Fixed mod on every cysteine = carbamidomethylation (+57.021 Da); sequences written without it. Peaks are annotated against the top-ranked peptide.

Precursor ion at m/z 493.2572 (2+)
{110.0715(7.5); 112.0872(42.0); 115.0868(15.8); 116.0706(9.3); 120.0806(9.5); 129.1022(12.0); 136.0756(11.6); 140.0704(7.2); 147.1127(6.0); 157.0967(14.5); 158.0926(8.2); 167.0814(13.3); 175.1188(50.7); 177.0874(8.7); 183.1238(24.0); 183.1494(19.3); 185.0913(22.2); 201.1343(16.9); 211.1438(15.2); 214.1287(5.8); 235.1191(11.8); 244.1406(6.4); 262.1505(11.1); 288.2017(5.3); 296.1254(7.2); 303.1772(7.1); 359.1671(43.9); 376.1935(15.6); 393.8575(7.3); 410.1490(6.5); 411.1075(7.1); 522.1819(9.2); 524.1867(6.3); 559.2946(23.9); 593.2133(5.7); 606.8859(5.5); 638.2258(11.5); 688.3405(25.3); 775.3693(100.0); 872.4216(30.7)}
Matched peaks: 175.1188 (y(1) +R), 303.1772 (y(2) +Q), 559.2946 (y(4) +QQ), 688.3405 (y(5) +E), 775.3693 (y(6) +S), 872.4216 (y(7) +P), 211.1438 (b(2) +LP), 158.0926 (y(1)-NH3), 183.1494 (a(2)), 157.0967 (internal PS-CO), 167.0814 (internal PS-H2O), 185.0913 (internal PS), 112.0872 (Imm-R-NH3)
What it could be: {"LPSEQQQR": "99%"}
Monoisotopic mass: 984.4989 Da; Matched intensity: 56%; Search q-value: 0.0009; Residues whose order the peaks leave open: none

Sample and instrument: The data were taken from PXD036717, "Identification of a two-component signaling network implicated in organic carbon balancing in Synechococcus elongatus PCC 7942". Species: Synechococcus elongatus PCC 7942 = FACHB-805. Recorded for this sample: strain: PCC 7942; material: cells; genotype: sucrose export strain (CscB-SPS); extract: streptavidin-enriched biotinylated proteins; comparison: ManS-APEX2 bait versus parent strain without fusion. Proteins were subjected to digestion with trypsin. Acquisition was done on Q Exactive. Where isotope peaks gave a fragment's charge, it was converted to its singly charged m/z.